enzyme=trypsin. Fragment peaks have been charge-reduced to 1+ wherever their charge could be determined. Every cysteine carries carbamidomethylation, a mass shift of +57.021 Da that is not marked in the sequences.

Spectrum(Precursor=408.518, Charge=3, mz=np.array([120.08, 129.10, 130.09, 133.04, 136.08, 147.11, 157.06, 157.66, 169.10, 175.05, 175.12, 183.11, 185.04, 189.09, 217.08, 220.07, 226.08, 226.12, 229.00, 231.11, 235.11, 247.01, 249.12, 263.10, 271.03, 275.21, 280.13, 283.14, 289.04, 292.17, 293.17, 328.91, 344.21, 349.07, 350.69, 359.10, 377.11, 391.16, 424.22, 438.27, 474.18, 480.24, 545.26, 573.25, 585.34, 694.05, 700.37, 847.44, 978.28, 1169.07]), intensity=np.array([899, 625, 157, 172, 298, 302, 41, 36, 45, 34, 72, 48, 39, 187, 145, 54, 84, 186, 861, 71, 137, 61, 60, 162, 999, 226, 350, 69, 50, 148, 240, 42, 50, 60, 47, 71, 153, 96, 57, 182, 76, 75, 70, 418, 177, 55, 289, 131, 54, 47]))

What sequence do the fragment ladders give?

With a charge of 3+, the precursor at m/z 408.518 amounts to 1222.532 Da as a neutral molecule.

y series read C-terminus first; origin at water plus a proton (19.018):
y1 147.11: +128.09 = K
y2 275.21: +128.10 = K
y3 438.27: +163.06 = Y
y4 585.34: +147.07 = F
y5 700.37: +115.03 = D
y6 847.44: +147.07 = F
Whole peptide (MH+) minus the last y ion: 376.10 = a gap (residues unknown)

Reading, N- to C-terminus: [376.10]FDFYKK (unresolved stretches are given as masses).

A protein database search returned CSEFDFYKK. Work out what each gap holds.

- C[+57.0215]SE: calculated 376.105, observed 376.10
Total: 1222.533 Da calculated, 1222.532 Da from the precursor.

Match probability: 99%
Ion assignments:
120.08: immonium F
129.10: y1-H2O
130.09: y1-NH3
133.04: a1
136.08: immonium Y
147.11: y1
220.07: a2
275.21: y2
293.17: y4++
350.69: y5++
359.10: b3-H2O
377.11: b3
424.22: y6++
438.27: y3
585.34: y4
700.37: y5
847.44: y6